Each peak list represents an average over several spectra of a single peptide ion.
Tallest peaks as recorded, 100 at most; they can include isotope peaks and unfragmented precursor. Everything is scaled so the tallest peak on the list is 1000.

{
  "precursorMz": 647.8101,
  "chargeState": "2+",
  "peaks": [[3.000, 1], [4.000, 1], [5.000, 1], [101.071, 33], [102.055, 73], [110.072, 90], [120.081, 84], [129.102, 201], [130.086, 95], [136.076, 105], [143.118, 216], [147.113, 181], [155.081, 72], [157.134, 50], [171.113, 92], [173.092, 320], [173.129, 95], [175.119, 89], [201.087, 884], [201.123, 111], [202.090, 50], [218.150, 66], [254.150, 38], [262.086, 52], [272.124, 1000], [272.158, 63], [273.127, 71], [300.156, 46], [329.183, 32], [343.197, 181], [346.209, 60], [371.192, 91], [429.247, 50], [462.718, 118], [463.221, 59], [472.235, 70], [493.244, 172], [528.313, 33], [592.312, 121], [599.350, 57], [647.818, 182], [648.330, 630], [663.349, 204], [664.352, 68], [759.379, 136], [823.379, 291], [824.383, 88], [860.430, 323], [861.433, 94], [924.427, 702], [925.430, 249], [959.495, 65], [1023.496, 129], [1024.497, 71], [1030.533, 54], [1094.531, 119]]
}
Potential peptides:
1) AEAVTC(cam)AVM(ox)QAK (almost certain, 99%)
PTMs: carbamidomethylation on C6 and oxidation on M9 | Elemental formula: C52H91N15O19S2 | Calculated mass: 1293.6057 Da | Share of listed intensity explained: 86% | Protein: UDP-N-acetylmuramoyl-L-alanyl-D-glutamate--2,6-diaminopimelate ligase (murE, P22188) | Position in protein: 445-456 | Taxon: Escherichia coli | Residues whose order the peaks leave open: A1-E2
Assigned peaks: y1 +K at 147.113, y2 +A at 218.150, y3 +Q at 346.209, y4 +M(ox) at 493.244, y5 +V at 592.312, y6 +A at 663.349, y7 +C(cam) at 823.379, y8 +T at 924.427, y8^2+ at 462.718, y9 +V at 1023.496, y10 +A at 1094.531, b2 +AE at 201.087, b3 +A at 272.124, b4 +V at 371.192, b5 +T at 472.235, y1-H2O at 129.102, y1-NH3 at 130.086, y2-NH3 at 201.123, y3-NH3 at 329.183, y4-CH4SO at 429.247, y5-CH4SO at 528.313, y6-CH4SO at 599.350, y7-CH4SO at 759.379, y8-CH4SO at 860.430, y9-CH4SO at 959.495, y10-CH4SO at 1030.533, a2 at 173.092, a4 at 343.197, p^2+ at 647.818, int AV-CO at 143.118, int AV at 171.113, int AVT-H2O at 254.150, int TC(cam) at 262.086, int AVT at 272.158, int EAV at 300.156, imm Q at 101.071, imm E at 102.055, b2 iso1 at 202.090, b3 iso1 at 273.127, y8^2+ iso1 at 463.221, y6 iso1 at 664.352, y7 iso1 at 824.383, y8-CH4SO iso1 at 861.433, y8 iso1 at 925.430, y9 iso1 at 1024.497

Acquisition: The sample is from Escherichia coli. The data were collected using HCD fragmentation.